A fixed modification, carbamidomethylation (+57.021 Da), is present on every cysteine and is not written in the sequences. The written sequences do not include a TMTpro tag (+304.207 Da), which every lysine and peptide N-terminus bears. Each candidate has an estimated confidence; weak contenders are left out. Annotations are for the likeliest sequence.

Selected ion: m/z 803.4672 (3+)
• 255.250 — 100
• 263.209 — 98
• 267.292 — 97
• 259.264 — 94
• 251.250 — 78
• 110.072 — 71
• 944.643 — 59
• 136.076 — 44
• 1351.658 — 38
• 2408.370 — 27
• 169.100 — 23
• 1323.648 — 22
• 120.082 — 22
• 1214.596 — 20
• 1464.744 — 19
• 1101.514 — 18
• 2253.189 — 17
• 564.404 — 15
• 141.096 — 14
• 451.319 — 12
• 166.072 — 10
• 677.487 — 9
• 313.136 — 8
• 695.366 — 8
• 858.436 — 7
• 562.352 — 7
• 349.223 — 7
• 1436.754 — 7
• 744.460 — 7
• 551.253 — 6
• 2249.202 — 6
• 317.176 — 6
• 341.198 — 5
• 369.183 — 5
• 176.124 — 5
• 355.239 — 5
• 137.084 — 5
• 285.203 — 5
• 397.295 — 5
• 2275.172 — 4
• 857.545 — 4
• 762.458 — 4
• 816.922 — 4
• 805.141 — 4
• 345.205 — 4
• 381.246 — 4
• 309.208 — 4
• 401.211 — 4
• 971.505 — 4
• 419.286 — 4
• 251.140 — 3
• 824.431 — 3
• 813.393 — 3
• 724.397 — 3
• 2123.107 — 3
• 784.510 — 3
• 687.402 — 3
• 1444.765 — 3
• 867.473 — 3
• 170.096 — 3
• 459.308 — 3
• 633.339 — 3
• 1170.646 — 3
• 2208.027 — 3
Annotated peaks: immonium H 110.072, immonium F 120.082, immonium Y 136.076, internal LPAV 381.246, y1 451.319, y2 564.404, y3 677.487, b3 695.366, b11²⁺ 816.922, b4 858.436, y6 944.643, b6 1101.514, b7 1214.596, b8 1351.658, a9 1436.754, b9 1464.744, p 2408.370
Match: FDQYNELHLPAVILK (prob. 99%)
Modifications: only the fixed ones
Molecular formula: C101[13C]14H180N22[15N]4O29
Monoisotopic mass: 2407.3761 Da
Error: +1.5 ppm
Intensity explained: 35%
Backbone bonds with an ion: 10 of 14
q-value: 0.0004
Source protein: Rho GTPase-activating protein 1 (Arhgap1, G3GYJ1)
Position in protein: 305-319
Species: Cricetulus griseus
Observed mass: 2407.380 Da
Specificity: one end was not made by the enzyme

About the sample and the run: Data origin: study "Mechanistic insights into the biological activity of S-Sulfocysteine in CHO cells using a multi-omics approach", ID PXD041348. Sampled organism(s): Cricetulus griseus. Recorded for this sample: run type: fraction series; strain: CHO-K1 GS; material: cells; extract: tryptic peptides, high pH reversed-phase fraction; fraction: fraction 4. The digesting enzyme was trypsin. The instrument used was timsTOF Pro.